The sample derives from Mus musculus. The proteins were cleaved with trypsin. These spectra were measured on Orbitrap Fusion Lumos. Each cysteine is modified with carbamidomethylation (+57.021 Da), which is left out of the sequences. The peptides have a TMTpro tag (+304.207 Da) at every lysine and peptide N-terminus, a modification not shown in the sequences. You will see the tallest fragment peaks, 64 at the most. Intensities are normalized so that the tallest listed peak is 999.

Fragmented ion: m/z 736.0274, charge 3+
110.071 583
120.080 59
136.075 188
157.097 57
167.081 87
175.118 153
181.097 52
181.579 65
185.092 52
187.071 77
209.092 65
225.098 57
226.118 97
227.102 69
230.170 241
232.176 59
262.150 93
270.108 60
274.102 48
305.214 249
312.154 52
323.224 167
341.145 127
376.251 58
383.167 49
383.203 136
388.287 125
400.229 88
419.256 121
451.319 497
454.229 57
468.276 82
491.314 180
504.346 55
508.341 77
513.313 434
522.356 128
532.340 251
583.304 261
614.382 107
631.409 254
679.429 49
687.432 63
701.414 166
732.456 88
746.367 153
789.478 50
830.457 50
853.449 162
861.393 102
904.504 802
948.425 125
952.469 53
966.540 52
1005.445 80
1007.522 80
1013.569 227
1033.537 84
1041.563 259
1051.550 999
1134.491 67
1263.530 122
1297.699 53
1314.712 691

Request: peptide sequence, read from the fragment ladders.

For the precursor at m/z 736.0274 in charge state 3+, the neutral mass is 2205.060 Da.

y ladder, read from the C-terminal end, beginning with water plus a proton (19.018):
y1 451.319: +432.301 = K(+304.21)
y2 614.382: +163.063 = Y
y3 701.414: +87.032 = S
y4 830.457: +129.043 = E
Last y -> MH+ (whole peptide): 1375.61 = a gap, not read here

Start at 1.007 (a proton) and follow the b series from the N-terminus:
b1 468.276: +467.269 = Y with the terminal +304.21
b2 583.304: +115.028 = D
b3 746.367: +163.063 = Y
b4 861.393: +115.026 = a mass that would fit D
b5 948.425: +87.032 = S
b6 1005.445: +57.020 = G
b7 1134.491: +129.046 = E
b8 1263.530: +129.039 = E

From b 1263.530, y 830.457 and the neutral mass: 113.09 = L/I

Together the steps give YDY(115.026 Da)SGEELESYK, with each open stretch written as its mass. L is written for L/I.

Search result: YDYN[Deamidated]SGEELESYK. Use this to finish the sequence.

The gap of 115.026 is N[Deamidated], calculated 115.027.
The whole peptide comes to 2205.061 Da, against 2205.060 measured.

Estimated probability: 0.99
Fragment annotation: y1 451.32 | y2 614.38 | y3 701.41 | y4 830.46 | b1 468.28 | b2 583.30 | b3 746.37 | b4 861.39 | b5 948.43 | b6 1005.45 | b7 1134.49 | b8 1263.53 | imm(Y) 136.08 | whole tag 305.21